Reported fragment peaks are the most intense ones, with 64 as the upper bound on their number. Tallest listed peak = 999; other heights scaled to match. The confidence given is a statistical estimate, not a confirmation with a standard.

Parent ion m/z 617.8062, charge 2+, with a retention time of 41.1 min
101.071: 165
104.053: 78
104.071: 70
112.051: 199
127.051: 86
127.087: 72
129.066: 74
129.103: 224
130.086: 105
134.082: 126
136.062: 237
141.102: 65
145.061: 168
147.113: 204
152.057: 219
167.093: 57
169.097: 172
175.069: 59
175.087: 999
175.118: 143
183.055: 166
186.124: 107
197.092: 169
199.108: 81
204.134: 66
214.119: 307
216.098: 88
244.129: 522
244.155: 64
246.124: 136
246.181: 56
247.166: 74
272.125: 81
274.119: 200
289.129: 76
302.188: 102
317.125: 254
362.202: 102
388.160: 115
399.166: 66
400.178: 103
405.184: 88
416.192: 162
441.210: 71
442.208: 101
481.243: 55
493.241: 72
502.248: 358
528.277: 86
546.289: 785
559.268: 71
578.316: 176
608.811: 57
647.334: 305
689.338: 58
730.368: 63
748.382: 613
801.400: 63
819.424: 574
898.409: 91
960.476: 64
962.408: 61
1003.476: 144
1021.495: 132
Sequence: VNW(ox)ATTPSSQK
Confidence: good, 90%
Chemical formula: C53H83N15O19 | Matched intensity: 56% | Bonds covered: 7 of 10 | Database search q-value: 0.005
Explained peaks: {"101.071": "imm Q", "129.103": "y1-H2O", "130.086": "y1-NH3", "147.113": "y1", "175.069": "internal SS", "186.124": "a2", "197.092": "b2-NH3", "199.108": "internal TP", "214.119": "b2", "216.098": "internal SQ", "246.124": "internal W(ox)A-CO", "272.125": "internal PSS", "274.119": "internal W(ox)A", "289.129": "internal NW(ox)-CO", "317.125": "internal NW(ox)", "362.202": "y3", "388.160": "internal NW(ox)A", "399.166": "b3-NH3", "416.192": "b3", "502.248": "y9-H2O++", "528.277": "y5-H2O", "546.289": "y5", "559.268": "y10-H2O++", "608.811": "prec-H2O++", "647.334": "y6", "730.368": "y7-H2O", "748.382": "y7", "801.400": "y8-H2O", "819.424": "y8", "1003.476": "y9-H2O", "1021.495": "y9"}

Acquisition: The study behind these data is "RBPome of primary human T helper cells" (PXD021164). Taxon: Homo sapiens. Recorded for this sample: material: CD4+ T helper cells (TH0 culture); treatment: UV crosslinking; extract: oligo-dT RNA interactome capture eluate, RNase treated. Proteins were digested with trypsin. Instrument: Q Exactive HF (fragmentation by HCD).